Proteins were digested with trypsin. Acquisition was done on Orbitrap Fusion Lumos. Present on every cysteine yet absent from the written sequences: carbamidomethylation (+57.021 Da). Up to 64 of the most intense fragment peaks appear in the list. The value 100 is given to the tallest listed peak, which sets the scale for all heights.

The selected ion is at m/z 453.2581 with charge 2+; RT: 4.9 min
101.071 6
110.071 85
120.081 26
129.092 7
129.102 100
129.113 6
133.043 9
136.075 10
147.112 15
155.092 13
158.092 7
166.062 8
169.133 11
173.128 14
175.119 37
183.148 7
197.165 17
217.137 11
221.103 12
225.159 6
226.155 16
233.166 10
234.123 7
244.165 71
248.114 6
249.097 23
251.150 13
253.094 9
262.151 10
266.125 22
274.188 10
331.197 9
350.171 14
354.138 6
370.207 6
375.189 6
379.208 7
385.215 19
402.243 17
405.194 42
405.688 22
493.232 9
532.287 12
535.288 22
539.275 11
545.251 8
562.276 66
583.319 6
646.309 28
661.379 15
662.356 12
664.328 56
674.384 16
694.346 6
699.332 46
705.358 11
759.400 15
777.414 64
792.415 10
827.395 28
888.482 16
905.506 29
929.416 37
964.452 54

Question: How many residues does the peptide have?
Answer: Its length is 8 residues.

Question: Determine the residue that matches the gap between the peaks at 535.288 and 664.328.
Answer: The interval measures 129.040 and matches glutamate (E), residue mass 129.043.

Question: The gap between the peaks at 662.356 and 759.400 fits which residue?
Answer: Subtraction gives 97.044, which matches the residue mass of proline (P) (97.053).

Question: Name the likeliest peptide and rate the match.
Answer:
#1 KLEFGSPK: 99%

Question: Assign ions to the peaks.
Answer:
ion	m/z
y1	147.112
y2	244.165
y3	331.197
y5	535.288
y6	664.328
y7	777.414
b6	662.356
b7	759.400
y1-H2O	129.102
y2-H2O	226.155
y4-H2O	370.207
y6-H2O	646.309
b2-NH3	225.159
parent	905.506
F immonium	120.081

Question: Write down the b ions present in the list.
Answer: b6 and b7.

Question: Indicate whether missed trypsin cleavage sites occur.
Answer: The missed-cleavage count is 1, with no cut after K1.